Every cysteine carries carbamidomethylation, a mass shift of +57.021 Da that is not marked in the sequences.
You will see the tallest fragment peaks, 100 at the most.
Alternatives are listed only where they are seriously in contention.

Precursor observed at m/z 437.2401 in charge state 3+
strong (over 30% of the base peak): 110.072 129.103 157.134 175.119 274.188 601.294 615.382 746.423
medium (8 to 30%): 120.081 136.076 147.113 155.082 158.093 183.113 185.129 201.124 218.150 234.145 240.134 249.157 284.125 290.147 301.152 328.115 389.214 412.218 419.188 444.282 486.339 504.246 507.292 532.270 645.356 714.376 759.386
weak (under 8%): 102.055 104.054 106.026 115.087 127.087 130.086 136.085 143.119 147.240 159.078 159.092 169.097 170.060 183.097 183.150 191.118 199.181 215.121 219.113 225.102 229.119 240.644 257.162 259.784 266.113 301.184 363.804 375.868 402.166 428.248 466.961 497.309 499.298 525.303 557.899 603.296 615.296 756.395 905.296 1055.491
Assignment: LAPGEKIPDDVR
Estimated probability: 99%
Chemical formula: C57H96N16O19
Precursor error: -4.0 ppm
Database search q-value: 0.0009
Measured neutral mass: 1308.698 Da
Order not fixed by the main ion series: L1-A2, P3-K6
Assignments: 102.055 -> immonium E, 157.134 -> a2, 158.093 -> y1-NH3, 175.119 -> y1, 185.129 -> b2, 257.162 -> y2-NH3, 266.113 -> internal PGE-H2O, 274.188 -> y2, 284.125 -> internal PGE, 301.152 -> y5++, 328.115 -> internal PDD, 375.868 -> y10+++, 389.214 -> y3, 412.218 -> internal PGEK, 428.248 -> internal GEKI, 504.246 -> y4, 525.303 -> internal PGEKI, 601.294 -> y5, 714.376 -> y6

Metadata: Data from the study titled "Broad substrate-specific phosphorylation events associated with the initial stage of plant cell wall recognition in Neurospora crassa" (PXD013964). Sample organism: Neurospora crassa. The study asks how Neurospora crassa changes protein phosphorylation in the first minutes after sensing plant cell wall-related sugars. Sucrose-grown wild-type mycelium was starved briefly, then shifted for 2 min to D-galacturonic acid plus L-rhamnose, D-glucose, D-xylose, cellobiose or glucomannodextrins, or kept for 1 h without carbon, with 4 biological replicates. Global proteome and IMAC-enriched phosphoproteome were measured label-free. The sample: strain: FGSC 2489; genotype: wild type; medium: Vogel's salts, pre-grown on 2% sucrose; treatment: D-galacturonic acid + L-rhamnose; dose: 1 mM each; time: 2 minute. Protease used: trypsin. MS instrument: Q Exactive.